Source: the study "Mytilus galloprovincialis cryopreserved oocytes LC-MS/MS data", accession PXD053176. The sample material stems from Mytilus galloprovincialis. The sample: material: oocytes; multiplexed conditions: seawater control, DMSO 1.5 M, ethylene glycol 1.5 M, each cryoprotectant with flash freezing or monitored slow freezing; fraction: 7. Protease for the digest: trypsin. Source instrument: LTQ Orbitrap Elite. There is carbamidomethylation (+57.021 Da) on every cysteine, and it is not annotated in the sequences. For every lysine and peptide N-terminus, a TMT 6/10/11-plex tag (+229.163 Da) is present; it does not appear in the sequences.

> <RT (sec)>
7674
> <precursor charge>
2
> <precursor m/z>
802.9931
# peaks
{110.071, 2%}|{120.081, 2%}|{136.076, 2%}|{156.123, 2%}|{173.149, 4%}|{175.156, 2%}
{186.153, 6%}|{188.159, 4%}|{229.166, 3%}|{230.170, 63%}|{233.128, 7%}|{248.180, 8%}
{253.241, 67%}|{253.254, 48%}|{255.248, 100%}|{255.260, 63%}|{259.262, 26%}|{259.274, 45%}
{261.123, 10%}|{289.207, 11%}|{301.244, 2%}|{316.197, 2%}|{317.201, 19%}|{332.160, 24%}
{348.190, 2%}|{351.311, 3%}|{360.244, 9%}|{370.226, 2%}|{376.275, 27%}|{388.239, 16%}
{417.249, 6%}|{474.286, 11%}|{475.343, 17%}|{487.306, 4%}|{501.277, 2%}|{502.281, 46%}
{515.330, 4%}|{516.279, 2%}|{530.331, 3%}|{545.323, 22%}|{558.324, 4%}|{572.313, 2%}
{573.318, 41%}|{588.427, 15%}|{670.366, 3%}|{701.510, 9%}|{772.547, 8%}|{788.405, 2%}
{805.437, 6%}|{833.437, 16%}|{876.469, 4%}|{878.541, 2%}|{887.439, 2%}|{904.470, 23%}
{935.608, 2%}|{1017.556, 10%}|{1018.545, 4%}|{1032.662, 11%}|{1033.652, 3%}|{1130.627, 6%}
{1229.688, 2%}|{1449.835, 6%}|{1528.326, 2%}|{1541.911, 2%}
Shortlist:
1) SANAPYALLVK - 99%
Modified residues: only the fixed ones
Molecular formula: C69[13C]8H127N15[15N]2O19
Calculated monoisotopic mass: 1603.9703 Da
Matched intensity: 48%
Residues the ladder does not order: none
Fragment assignments:
230.170,intact tag
502.281,b3
573.318,b4
376.275,y1
332.160,internal APY
904.470,b7
545.323,a4
317.201,b1
475.343,y2
388.239,b2
833.437,b6
588.427,y3
289.207,a1
1032.662,y7
474.286,a3
1017.556,b8
701.510,y4
360.244,a2
772.547,y5
805.437,a6
558.324,internal PYALL
670.366,b5
136.076,imm. Y
348.190,internal YAL
370.226,b2-H2O
935.608,y6
887.439,b7-NH3